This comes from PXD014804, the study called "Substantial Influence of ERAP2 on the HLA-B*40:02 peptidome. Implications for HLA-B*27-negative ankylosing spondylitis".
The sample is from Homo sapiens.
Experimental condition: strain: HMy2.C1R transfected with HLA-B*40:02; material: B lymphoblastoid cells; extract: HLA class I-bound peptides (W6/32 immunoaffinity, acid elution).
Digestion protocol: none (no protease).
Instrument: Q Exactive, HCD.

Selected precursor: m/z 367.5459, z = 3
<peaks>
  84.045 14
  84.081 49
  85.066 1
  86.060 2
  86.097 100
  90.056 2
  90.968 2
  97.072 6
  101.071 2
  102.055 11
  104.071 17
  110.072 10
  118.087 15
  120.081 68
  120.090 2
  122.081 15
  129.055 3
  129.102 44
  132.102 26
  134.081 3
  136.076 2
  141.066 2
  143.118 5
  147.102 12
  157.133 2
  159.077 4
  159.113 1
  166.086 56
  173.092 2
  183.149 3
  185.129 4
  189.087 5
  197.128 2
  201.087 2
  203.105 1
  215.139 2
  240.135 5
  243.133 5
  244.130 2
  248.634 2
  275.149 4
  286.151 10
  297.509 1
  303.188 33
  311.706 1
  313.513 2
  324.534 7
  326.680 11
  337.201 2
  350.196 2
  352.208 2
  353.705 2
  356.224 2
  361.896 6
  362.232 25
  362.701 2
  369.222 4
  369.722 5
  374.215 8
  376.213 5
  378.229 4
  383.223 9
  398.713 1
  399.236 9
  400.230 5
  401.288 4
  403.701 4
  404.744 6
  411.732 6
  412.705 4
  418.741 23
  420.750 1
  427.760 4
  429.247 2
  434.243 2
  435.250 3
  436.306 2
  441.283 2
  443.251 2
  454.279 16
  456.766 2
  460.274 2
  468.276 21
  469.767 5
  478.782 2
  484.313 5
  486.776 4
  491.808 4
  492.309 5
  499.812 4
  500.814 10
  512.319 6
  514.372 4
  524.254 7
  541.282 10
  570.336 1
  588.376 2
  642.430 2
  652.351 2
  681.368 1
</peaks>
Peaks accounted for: 86.10: immonium L/I; 120.08: immonium F; 166.09: y1; 84.08: immonium K-NH3; 418.74: b7 2+; 468.28: b8 2+; 84.05: immonium E-H2O; 102.06: immonium E; 326.68: b5 2+; 110.07: immonium H; 286.15: b2; 399.24: y7-H2O 2+; 383.22: b6 2+; 374.22: b6-H2O 2+; 524.25: b4; 652.35: b5
Ranked matches:
#1 RETHKIAVF [98%]
Mods: none; Molecular formula: C50H81N15O13; Calculated mass: 1099.6138 Da; Cleavages seen: 6 of 8; Observed mass: 1099.616 Da